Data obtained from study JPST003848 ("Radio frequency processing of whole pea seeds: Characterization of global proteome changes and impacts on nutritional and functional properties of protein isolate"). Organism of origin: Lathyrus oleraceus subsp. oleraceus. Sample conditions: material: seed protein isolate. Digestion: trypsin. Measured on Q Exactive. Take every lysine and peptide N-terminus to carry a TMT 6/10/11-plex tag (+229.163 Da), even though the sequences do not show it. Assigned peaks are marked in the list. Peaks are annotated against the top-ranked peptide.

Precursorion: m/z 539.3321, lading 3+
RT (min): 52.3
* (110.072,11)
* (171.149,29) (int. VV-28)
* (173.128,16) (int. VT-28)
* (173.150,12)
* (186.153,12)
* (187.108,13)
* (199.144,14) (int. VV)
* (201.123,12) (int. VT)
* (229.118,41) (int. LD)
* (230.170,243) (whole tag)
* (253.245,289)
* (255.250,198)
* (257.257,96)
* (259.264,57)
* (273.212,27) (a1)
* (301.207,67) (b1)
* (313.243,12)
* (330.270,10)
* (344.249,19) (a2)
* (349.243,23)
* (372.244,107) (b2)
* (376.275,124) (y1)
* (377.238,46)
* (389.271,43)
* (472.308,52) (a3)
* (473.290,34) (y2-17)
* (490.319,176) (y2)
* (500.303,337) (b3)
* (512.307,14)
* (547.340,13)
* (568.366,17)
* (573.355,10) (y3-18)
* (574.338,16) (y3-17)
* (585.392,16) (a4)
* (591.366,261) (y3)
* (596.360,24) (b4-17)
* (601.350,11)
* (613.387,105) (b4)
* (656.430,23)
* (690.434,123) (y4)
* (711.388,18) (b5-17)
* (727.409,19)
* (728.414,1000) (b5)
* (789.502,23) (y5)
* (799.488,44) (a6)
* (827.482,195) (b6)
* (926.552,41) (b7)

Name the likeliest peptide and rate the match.
AAQLDVVVTNK [firm, 99%]

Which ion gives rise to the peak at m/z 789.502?
The m/z 789.502 peak is y5, meaning the last 5 residues (VVTNK), charge 1+.

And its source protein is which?
60S ribosomal protein L32-1 (KIW84_031713, A0A9D4XT40, Pisum sativum), residues 113 to 123.

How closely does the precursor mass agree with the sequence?
The theoretical value, m/z 539.3310, yields a relative error of +2.1 ppm.

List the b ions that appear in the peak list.
b1, b2, b3, b4, b5, b6 and b7.